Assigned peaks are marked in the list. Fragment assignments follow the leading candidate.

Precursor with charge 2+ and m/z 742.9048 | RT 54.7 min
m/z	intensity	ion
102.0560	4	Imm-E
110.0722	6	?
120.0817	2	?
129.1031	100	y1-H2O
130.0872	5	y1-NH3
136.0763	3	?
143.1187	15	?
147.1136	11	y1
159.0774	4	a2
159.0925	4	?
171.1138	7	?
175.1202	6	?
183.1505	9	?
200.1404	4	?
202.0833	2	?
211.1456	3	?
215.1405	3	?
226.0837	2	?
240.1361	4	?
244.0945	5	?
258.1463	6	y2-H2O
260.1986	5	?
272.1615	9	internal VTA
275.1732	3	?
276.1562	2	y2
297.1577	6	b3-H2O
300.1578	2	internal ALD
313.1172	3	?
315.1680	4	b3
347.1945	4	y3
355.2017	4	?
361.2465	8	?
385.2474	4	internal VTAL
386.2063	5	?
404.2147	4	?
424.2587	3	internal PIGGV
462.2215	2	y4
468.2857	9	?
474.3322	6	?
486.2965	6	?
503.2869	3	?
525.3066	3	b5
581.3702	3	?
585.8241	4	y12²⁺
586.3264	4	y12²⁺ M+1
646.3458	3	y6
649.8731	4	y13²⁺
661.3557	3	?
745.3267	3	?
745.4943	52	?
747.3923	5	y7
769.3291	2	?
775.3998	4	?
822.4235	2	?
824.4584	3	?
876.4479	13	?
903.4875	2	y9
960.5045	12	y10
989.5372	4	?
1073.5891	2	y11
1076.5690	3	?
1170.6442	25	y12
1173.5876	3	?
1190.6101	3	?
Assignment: DAKPIGGVTALDAEK (99%)
Formula: C64H109N17O23
Theoretical neutral mass: 1483.7882 Da
Share of listed intensity explained: 50%
Bond coverage: 11 of 14

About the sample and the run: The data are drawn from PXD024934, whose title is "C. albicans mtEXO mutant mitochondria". Species: Candida albicans. Conditions of this sample: material: isolated mitochondria; extract: FASP trypsin digest. Enzyme: trypsin. Which instrument and fragmentation? LTQ Orbitrap Elite and HCD.